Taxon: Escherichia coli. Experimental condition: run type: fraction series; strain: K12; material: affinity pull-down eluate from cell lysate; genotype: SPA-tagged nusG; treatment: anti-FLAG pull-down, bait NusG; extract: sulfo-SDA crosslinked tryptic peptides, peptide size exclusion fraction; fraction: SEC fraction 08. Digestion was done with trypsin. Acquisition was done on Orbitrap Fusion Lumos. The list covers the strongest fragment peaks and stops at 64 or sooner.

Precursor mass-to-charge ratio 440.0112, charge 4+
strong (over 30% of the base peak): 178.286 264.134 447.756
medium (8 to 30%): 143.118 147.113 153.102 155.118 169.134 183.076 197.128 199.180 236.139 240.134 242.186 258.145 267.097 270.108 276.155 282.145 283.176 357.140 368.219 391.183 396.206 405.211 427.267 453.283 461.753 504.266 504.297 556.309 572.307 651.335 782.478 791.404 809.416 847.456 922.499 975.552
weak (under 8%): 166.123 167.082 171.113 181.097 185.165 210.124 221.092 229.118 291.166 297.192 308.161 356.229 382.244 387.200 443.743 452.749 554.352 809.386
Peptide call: KLNAEIIKPVFLDEK
Est. probability: 0.99
Mods: none | Monoisotopic mass: 1756.0135 Da | Precursor error: +1.3 ppm | Intensity explained: 24% | Cleavages seen: 11 of 14 | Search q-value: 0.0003 | Precursor neutral mass: 1756.016 Da | Order not shown by the fragments: K1-L2, P9-V10
Identified fragments:
- y1, 147.113
- y2, 276.155
- y3, 391.183
- y4, 504.266
- y5, 651.335
- y7, 847.456
- y8, 975.552
- b2, 242.186
- b3, 356.229
- b4, 427.267
- b5, 556.309
- b7, 782.478
- y2-18, 258.145
- internal PVFLD, 572.307